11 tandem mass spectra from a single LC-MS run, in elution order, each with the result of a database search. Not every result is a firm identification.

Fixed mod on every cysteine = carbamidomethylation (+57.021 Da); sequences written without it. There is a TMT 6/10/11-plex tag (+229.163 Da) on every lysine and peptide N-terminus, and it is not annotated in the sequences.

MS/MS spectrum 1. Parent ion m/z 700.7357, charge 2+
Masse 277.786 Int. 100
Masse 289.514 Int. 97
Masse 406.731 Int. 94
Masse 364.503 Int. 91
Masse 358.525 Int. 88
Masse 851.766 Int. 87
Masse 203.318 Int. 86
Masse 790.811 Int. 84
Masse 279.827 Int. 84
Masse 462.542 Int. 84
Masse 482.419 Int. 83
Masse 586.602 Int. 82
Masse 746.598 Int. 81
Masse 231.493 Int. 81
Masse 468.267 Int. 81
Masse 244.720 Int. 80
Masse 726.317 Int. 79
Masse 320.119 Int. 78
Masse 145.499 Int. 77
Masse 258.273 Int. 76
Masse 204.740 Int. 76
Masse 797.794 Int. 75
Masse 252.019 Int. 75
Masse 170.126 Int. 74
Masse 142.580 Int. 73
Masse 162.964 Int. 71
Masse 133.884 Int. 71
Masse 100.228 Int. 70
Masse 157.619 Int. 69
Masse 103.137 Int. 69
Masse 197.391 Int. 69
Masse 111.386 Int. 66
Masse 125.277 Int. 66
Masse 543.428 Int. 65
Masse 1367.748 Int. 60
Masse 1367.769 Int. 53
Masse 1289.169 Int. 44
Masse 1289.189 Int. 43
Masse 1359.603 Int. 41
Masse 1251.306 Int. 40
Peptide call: unknown

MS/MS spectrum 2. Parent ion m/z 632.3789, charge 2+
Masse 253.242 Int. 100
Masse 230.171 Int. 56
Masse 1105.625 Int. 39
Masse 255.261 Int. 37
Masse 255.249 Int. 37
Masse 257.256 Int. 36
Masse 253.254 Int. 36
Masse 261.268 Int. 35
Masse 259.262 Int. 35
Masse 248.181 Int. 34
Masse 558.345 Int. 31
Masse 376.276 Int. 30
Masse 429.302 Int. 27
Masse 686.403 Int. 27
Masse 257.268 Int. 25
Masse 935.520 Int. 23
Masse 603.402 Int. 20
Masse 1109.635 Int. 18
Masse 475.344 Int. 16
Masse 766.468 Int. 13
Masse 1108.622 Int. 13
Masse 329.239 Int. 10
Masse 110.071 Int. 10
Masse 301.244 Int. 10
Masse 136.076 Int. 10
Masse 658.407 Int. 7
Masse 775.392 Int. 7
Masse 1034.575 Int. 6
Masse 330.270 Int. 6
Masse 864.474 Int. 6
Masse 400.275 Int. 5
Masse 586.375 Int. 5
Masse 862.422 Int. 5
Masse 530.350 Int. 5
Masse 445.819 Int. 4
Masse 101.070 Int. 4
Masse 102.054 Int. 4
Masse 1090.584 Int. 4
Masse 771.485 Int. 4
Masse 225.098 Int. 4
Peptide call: VACTNLK (0.70)
Peak labels: tag ion at 230.171, a1 at 301.244, b1 at 329.239, y1 at 376.276, b2 at 400.275, y3-NH3 at 586.375, y3 at 603.402, b5 at 775.392, y5 at 864.474, y6 at 935.520

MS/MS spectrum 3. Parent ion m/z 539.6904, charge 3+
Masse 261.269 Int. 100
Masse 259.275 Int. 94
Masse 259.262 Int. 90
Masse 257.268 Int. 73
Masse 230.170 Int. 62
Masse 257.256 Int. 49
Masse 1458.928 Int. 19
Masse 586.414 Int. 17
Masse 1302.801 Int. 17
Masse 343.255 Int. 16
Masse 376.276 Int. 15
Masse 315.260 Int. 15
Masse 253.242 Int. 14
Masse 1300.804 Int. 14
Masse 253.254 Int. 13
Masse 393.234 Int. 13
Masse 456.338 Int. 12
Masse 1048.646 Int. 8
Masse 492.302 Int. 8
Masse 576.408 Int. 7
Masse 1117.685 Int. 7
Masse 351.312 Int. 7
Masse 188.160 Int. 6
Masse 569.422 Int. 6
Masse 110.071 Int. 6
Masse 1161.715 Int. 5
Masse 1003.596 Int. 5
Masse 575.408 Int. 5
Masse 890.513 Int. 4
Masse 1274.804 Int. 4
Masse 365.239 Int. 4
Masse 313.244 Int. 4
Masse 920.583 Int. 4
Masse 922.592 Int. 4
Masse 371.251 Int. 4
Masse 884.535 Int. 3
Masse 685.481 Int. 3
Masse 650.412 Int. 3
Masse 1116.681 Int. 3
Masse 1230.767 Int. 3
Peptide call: LILEADKK (0.80)
Peak labels: tag ion at 230.170, a1 at 315.260, b1 at 343.255, y1 at 376.276, b2 at 456.338, b3 at 569.422, b6 at 884.535, y5 at 1048.646, y6 at 1161.715, y7 at 1274.804

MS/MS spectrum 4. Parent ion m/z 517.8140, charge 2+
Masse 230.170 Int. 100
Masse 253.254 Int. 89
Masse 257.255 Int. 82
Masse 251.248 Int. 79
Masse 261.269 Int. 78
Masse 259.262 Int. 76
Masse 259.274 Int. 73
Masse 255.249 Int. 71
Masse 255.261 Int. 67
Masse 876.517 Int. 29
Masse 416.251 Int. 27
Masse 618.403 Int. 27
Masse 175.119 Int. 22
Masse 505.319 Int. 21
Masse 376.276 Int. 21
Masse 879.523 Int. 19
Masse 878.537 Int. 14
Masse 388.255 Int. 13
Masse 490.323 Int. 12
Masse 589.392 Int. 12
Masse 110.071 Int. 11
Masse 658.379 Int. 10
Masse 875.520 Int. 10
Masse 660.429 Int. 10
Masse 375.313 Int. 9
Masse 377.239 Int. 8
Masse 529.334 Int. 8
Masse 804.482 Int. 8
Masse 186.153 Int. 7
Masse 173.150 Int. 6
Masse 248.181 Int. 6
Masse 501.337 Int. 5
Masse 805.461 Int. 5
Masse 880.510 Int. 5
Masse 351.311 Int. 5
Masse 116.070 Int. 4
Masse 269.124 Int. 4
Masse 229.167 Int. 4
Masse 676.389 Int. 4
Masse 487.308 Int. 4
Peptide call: FLVAAER (0.65)
Peak labels: y1 at 175.119, tag ion at 230.170, b1 at 377.239, b2 at 490.323, b3 at 589.392, b4 at 660.429

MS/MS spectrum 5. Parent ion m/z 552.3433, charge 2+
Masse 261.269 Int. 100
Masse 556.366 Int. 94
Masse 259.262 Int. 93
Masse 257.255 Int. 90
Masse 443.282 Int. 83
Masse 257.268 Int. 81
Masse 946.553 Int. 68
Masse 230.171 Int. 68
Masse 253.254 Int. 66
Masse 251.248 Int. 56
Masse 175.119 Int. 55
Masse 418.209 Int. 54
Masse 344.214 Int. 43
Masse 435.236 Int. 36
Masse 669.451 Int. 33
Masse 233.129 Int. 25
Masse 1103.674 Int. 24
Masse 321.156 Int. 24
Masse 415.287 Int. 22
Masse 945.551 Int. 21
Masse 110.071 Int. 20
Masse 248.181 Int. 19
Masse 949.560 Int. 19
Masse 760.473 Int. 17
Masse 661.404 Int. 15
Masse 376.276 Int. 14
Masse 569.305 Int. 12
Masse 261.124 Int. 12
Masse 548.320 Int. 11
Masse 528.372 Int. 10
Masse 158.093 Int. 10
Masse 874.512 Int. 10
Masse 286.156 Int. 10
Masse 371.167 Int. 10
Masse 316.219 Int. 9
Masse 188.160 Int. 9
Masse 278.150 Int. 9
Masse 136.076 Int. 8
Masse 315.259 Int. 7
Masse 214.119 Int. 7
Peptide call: NVLIPYR (0.80)
Peak labels: immonium Y at 136.076, y1-NH3 at 158.093, y1 at 175.119, tag ion at 230.171, a1 at 316.219, y2-NH3 at 321.156, b1 at 344.214, a2 at 415.287, y3-NH3 at 418.209, y3 at 435.236, b2 at 443.282, a3 at 528.372, y4 at 548.320, b3 at 556.366, y5 at 661.404, b4 at 669.451, y6 at 760.473, prec at 1103.674

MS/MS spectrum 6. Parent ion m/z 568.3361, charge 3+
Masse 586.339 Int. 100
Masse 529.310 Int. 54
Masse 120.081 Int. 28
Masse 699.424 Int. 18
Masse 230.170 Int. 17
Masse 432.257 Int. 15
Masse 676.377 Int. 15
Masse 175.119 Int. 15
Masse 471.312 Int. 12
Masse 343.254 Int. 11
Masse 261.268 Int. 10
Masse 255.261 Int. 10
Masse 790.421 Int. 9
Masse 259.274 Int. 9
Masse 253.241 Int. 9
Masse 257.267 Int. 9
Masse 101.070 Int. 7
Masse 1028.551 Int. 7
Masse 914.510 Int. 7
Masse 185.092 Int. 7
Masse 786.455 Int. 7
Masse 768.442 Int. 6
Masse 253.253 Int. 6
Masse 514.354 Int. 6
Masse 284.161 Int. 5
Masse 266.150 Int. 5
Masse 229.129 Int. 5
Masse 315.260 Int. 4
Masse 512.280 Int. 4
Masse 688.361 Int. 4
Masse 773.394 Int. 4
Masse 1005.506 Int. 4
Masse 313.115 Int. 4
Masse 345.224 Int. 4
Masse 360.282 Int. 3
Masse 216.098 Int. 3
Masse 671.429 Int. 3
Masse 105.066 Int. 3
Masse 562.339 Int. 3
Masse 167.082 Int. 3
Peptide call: not identified
Several fragments fit a peptide of similar m/z: LQDISQNFPSVAR, 3+, precursor 568.65. Ions: y1 at 175.119, y3 at 345.224, y4 at 432.257, b2 at 471.312, y5 at 529.310, b3 at 586.339, y6 at 676.377, b4 at 699.424, b5 at 786.455, y7 at 790.421, b6 at 914.510, y9 at 1005.506, b7 at 1028.551

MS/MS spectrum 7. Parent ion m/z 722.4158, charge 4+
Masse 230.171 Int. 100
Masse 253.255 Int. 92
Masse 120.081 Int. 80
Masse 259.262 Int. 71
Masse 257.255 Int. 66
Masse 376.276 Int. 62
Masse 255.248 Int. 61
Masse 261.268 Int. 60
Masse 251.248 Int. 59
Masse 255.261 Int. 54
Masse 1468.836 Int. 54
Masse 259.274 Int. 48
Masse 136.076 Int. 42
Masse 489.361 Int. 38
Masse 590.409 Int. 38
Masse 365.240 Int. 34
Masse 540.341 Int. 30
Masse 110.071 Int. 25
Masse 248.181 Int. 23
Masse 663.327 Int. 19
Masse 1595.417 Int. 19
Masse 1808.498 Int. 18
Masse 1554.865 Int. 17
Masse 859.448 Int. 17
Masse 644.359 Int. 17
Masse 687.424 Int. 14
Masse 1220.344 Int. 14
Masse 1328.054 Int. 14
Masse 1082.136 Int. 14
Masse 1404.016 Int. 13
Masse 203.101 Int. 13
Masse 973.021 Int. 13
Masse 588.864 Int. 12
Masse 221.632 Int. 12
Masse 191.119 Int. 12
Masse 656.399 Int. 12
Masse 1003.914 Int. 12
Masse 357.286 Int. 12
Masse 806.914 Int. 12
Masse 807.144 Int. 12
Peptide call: KHLQNPYEINLMDELTLK (0.90)
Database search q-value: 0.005
Peak labels: immonium H at 110.071, immonium Y at 136.076, tag ion at 230.171, y1 at 376.276, y2 at 489.361, b5++ at 540.341, b6++ at 588.864, y3 at 590.409, y9-H2O++ at 644.359, b8 at 1468.836

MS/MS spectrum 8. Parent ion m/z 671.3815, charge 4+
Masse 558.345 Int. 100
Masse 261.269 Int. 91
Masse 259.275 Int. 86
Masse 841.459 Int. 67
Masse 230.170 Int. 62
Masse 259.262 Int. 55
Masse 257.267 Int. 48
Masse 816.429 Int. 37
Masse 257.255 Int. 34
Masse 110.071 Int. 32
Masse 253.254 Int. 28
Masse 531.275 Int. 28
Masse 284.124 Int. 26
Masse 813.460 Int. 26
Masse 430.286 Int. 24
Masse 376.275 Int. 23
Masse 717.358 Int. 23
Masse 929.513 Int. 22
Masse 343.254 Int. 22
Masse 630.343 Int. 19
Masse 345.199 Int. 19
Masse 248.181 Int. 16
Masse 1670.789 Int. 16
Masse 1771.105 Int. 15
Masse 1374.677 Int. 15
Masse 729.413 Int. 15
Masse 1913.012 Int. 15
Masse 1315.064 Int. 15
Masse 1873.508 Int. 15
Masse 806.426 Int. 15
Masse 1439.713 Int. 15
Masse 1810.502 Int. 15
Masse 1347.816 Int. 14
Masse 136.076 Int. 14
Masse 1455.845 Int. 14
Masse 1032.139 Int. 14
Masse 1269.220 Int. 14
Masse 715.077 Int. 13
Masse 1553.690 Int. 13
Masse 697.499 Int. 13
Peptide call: unassigned

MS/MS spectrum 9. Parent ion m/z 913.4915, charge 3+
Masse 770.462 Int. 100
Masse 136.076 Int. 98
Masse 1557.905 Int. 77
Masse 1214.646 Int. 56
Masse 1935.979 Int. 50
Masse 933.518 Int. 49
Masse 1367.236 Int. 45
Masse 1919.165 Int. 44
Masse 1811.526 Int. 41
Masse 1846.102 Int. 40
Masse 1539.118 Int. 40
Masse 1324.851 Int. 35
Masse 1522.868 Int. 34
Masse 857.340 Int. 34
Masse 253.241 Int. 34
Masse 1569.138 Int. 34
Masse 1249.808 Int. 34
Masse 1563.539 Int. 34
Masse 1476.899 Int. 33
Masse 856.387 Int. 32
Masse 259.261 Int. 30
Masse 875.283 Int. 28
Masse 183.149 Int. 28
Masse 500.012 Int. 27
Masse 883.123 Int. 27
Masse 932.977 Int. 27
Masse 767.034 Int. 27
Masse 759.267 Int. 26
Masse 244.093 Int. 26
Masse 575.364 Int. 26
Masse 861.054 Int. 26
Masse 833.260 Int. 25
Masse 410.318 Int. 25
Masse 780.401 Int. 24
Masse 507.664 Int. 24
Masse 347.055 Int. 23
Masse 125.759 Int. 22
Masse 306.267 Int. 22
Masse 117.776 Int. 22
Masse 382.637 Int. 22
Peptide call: AILQDYYESVLPIQSQFELPR (0.60)
Peak labels: immonium Y at 136.076, b5 at 770.462, b6 at 933.518, y10 at 1214.646

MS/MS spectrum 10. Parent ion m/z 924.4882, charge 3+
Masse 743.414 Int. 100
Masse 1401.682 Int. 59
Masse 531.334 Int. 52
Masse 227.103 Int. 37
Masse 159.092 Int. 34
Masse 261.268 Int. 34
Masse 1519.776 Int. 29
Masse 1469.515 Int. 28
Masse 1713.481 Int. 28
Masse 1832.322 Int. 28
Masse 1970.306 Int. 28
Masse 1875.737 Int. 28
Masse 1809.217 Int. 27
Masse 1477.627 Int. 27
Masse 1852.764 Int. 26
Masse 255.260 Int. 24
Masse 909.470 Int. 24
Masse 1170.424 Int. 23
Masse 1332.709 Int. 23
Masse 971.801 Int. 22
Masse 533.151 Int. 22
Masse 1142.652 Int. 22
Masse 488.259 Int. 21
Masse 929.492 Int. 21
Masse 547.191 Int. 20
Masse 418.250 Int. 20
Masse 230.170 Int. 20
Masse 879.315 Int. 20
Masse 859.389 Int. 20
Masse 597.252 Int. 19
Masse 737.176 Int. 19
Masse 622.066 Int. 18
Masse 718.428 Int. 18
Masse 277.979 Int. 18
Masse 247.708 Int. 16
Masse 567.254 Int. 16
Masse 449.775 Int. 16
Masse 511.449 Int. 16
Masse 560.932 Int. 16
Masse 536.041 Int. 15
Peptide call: TSLPDWISLQPEVSTPLTSWER (0.60)
Peak labels: immonium W at 159.092, tag ion at 230.170, b2 at 418.250, b3 at 531.334, b5 at 743.414, b6 at 929.492

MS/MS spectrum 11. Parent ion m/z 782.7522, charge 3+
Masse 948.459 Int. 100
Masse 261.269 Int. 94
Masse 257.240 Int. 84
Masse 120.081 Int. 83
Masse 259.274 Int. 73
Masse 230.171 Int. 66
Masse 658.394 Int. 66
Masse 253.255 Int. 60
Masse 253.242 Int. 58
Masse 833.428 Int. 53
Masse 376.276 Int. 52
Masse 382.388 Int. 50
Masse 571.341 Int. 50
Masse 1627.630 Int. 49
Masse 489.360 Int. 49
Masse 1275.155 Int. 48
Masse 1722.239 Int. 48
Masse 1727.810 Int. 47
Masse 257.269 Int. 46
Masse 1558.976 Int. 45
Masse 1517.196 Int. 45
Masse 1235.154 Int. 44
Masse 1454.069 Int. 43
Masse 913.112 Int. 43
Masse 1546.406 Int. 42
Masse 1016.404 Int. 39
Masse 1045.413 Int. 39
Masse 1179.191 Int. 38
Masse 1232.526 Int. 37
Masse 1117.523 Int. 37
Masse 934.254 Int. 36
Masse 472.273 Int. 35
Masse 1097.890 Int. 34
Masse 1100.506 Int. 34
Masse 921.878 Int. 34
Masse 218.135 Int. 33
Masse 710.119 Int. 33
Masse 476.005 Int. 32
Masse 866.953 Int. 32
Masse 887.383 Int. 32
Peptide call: QNVFDDFQSAAEYLIK (0.90)
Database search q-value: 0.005
Peak labels: immonium F at 120.081, tag ion at 230.171, y1 at 376.276, b2 at 472.273, y2 at 489.360, b3 at 571.341, b5 at 833.428, b6 at 948.459

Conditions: The sample material stems from Mytilus galloprovincialis. Sample conditions: material: oocytes; multiplexed conditions: seawater control, DMSO 1.5 M, ethylene glycol 1.5 M, each cryoprotectant with flash freezing or monitored slow freezing; fraction: 6. Digest: trypsin. MS used: LTQ Orbitrap Elite.